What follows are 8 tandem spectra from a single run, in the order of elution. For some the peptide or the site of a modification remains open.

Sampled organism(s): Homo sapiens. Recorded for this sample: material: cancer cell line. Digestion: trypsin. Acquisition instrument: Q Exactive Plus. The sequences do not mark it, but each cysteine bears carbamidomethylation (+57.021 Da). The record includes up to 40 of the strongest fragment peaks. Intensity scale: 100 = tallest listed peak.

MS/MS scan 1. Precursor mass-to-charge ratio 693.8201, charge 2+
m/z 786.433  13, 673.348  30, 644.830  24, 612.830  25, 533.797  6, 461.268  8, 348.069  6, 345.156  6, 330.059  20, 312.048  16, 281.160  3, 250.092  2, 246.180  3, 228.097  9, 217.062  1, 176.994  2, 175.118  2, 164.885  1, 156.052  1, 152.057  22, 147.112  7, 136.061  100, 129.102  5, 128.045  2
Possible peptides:
1) S[+79.9663]ASM[+15.9949]KLPDNTVK	0.60
2) SAS[+79.9663]M[+15.9949]KLPDNTVK	0.40
Positional isomers that this scan does not fully resolve.
Marked peaks for the first candidate:
m/z 673.348: y6
m/z 644.830: precursor-H3PO4++
m/z 786.433: y7
m/z 228.097: b3-H3PO4
m/z 461.268: y4
m/z 147.112: y1
m/z 129.102: y1-H2O
m/z 246.180: y2

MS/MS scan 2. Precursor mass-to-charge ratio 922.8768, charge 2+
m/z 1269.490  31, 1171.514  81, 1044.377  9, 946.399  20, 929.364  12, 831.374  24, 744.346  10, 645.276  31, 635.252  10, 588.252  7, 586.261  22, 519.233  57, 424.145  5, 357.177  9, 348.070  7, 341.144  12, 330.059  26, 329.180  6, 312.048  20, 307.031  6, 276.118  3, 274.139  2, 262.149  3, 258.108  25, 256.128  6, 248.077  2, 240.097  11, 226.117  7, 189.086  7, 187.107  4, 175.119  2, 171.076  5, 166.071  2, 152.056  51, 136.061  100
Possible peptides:
1) TSSVSNPQDSVGS[+79.9663]PCSR	0.99
Marked peaks:
m/z 1171.514: y11-H3PO4
m/z 519.233: y4
m/z 645.276: y6-H3PO4
m/z 1269.490: y11
m/z 258.108: b3-H2O
m/z 831.374: y8-H3PO4
m/z 586.261: y11-H3PO4++
m/z 946.399: y9-H3PO4
m/z 341.144: int. PQD
m/z 635.252: y11++
m/z 744.346: y7-H3PO4
m/z 357.177: b4-H2O
m/z 1044.377: y9
m/z 588.252: y5-H3PO4
m/z 226.117: int. PQ
m/z 189.086: b2
m/z 256.128: int. SSV-H2O
m/z 171.076: b2-H2O
m/z 187.107: int. SV
m/z 262.149: y2
m/z 276.118: b3
m/z 175.119: y1
m/z 274.139: int. SSV

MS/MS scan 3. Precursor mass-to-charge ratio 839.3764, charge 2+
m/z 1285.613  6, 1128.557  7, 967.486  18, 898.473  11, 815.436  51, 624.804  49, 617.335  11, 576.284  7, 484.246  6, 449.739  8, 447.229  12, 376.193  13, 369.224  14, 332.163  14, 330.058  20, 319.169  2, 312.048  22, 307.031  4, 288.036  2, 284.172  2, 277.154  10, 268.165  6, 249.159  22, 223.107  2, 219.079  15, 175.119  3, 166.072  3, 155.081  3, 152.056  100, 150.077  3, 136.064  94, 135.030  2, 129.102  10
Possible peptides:
1) LYSSGSST[+79.9663]PTGLAGGSR	0.95
Marked peaks:
m/z 815.436: y9
m/z 249.159: a2
m/z 376.193: y4
m/z 447.229: y5
m/z 898.473: y10-H3PO4
m/z 617.335: y7
m/z 277.154: b2
m/z 449.739: y10-H3PO4++
m/z 175.119: y1
m/z 319.169: y3

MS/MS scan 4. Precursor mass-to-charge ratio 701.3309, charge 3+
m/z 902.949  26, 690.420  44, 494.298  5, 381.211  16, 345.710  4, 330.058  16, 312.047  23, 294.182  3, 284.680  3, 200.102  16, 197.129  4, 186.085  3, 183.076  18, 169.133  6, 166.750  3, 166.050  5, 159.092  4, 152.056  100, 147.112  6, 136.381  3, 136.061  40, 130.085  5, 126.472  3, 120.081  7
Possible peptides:
1) AQDTISRGS[+79.9663]DDSVPVISFK	0.25
2) AQDTISRGSDDS[+79.9663]VPVISFK	0.25
3) AQDTIS[+79.9663]RGSDDSVPVISFK	0.20
4) AQDT[+79.9663]ISRGSDDSVPVISFK	0.20
Positional isomers that this scan does not fully resolve.
Marked peaks for the first candidate:
m/z 690.420: y6
m/z 902.949: y17-H3PO4++
m/z 183.076: b2-NH3
m/z 200.102: b2
m/z 381.211: y3
m/z 120.081: imm(F)
m/z 147.112: y1
m/z 169.133: int. VP-CO
m/z 494.298: y4
m/z 130.085: y1-NH3
m/z 345.710: y6++
m/z 197.129: int. VP
m/z 294.182: y2

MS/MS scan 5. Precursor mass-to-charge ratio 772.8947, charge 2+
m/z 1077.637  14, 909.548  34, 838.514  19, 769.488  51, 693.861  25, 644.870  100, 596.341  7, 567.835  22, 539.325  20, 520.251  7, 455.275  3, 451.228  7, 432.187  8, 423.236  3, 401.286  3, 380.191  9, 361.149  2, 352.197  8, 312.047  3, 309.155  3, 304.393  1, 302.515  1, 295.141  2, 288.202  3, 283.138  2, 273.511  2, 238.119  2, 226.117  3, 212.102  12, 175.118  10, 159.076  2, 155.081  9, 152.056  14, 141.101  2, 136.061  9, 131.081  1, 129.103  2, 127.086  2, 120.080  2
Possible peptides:
1) SAPGGPAAS[+79.9663]PSALLLR	0.99
Marked peaks:
m/z 644.870: y14-H3PO4++
m/z 769.488: y7
m/z 909.548: y9-H3PO4
m/z 693.861: y14++
m/z 567.835: y12-H3PO4++
m/z 539.325: y11-H3PO4++
m/z 838.514: y8-H3PO4
m/z 1077.637: y11-H3PO4
m/z 212.102: int. PGG
m/z 175.118: y1
m/z 155.081: int. PG
m/z 380.191: int. PGGPA
m/z 520.251: b7-H2O
m/z 596.341: y13-H3PO4++
m/z 451.228: int. PGGPAA
m/z 288.202: y2
m/z 401.286: y3
m/z 455.275: y9-H3PO4++
m/z 226.117: int. APG
m/z 309.155: int. PGGP
m/z 295.141: b4-H2O
m/z 127.086: int. PG-CO
m/z 238.119: b3-H2O
m/z 283.138: int. APGG
m/z 159.076: b2
m/z 131.081: a2

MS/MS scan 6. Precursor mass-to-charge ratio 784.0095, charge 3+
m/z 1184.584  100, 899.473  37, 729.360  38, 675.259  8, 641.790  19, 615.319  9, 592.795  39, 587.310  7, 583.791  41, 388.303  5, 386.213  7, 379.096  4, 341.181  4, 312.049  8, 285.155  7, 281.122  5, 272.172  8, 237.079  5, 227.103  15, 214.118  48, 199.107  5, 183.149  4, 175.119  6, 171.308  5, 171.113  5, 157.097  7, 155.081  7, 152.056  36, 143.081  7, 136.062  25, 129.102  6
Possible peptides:
1) S[+79.9663]PNLPSMNNMPGMGINTQNPR	0.80
2) SPNLPS[+79.9663]MNNMPGMGINTQNPR	0.10
Positional isomers that this scan does not fully resolve.
Marked peaks for the first candidate:
m/z 1184.584: y11
m/z 583.791: y11-H2O++
m/z 592.795: y11++
m/z 729.360: y6
m/z 899.473: y8
m/z 615.319: y5
m/z 675.259: int. PSMNNM
m/z 272.172: y2
m/z 155.081: int. PG
m/z 386.213: y3
m/z 285.155: int. GIN
m/z 175.119: y1
m/z 281.122: b3-H3PO4
m/z 171.113: int. GI
m/z 379.096: b3

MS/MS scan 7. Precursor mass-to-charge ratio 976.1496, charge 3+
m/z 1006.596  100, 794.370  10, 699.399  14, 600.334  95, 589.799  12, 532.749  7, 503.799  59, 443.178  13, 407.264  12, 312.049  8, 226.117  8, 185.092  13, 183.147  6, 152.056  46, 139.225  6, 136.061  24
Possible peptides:
1) SPEEPST[+79.9663]PGTVVSSPSISTPPIVPDIQK	0.15
2) SPEEPSTPGTVVSS[+79.9663]PSISTPPIVPDIQK	0.15
3) SPEEPS[+79.9663]TPGTVVSSPSISTPPIVPDIQK	0.05
4) SPEEPSTPGTVVSSPS[+79.9663]ISTPPIVPDIQK	0.05
Positional isomers that this scan does not fully resolve.
Marked peaks for the first candidate:
m/z 1006.596: y9
m/z 600.334: y5
m/z 503.799: y9++
m/z 699.399: y6
m/z 443.178: b4
m/z 185.092: b2
m/z 407.264: int. PPIV

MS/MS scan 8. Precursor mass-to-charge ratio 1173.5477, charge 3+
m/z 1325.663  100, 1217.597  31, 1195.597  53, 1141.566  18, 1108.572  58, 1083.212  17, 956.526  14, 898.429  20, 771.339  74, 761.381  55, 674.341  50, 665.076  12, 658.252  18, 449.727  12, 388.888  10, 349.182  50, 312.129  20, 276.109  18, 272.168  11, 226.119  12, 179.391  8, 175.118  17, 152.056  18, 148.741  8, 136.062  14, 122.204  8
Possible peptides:
1) SSHYGGS[+79.9663]LPNVNQIGSGLAEFQSPLHSPLDSSR	0.70
2) SS[+79.9663]HYGGSLPNVNQIGSGLAEFQSPLHSPLDSSR	0.10
3) S[+79.9663]SHYGGSLPNVNQIGSGLAEFQSPLHSPLDSSR	0.05
Positional isomers that this scan does not fully resolve.
Marked peaks for the first candidate:
m/z 1325.663: y25++
m/z 771.339: b8-H3PO4
m/z 1108.572: y10
m/z 761.381: y7
m/z 1195.597: y11
m/z 674.341: y6
m/z 349.182: y3
m/z 898.429: y8
m/z 312.129: b3
m/z 658.252: b7-H3PO4
m/z 175.118: y1
m/z 449.727: y8++